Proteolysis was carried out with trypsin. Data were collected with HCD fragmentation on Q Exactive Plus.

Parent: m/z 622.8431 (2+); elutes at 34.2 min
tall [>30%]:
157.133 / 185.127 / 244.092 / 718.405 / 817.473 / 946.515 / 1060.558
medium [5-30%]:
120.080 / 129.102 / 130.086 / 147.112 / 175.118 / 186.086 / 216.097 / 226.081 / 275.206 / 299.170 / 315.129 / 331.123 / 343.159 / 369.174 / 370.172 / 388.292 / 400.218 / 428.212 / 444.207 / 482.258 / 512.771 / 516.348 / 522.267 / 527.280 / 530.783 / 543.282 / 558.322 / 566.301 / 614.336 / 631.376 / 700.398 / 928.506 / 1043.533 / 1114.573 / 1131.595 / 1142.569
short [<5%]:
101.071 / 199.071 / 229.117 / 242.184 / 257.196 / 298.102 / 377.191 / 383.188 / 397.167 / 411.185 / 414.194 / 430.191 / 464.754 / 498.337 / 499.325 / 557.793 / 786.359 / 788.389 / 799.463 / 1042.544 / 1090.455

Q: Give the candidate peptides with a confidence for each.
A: LANEVSDQLKK (prob. 99%)

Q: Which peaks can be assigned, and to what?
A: 101.071 immonium Q | 129.102 y1-H2O | 130.086 y1-NH3 | 147.112 y1 | 157.133 a2 | 185.127 b2 | 186.086 int. AN | 216.097 int. NE-CO | 226.081 int. NE-H2O | 229.117 int. EV | 242.184 int. LK | 244.092 int. NE | 257.196 y2-H2O | 275.206 y2 | 299.170 b3 | 315.129 int. ANE | 331.123 int. SDQ | 343.159 int. NEV | 388.292 y3 | 400.218 a4 | 411.185 b4-NH3 | 414.194 int. ANEV | 428.212 b4 | 430.191 int. NEVS | 444.207 int. SDQL | 464.754 y8-H2O 2+ | 498.337 y4-H2O | 499.325 y4-NH3 | 516.348 y4 | 522.267 y9-NH3 2+ | 527.280 b5 | 530.783 y9 2+ | 557.793 y10-NH3 2+ | 566.301 y10 2+ | 631.376 y5 | 700.398 y6-H2O | 718.405 y6 | 799.463 y7-H2O | 817.473 y7 | 928.506 y8-H2O | 946.515 y8 | 1042.544 y9-H2O | 1043.533 y9-NH3 | 1060.558 y9 | 1114.573 y10-NH3 | 1131.595 y10

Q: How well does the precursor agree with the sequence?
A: The calculated m/z equals 622.8459; accordingly, the error equals -4.5 ppm.

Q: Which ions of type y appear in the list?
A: y1, y2, y3, y4, y5, y6, y7, y8, y9 and y10.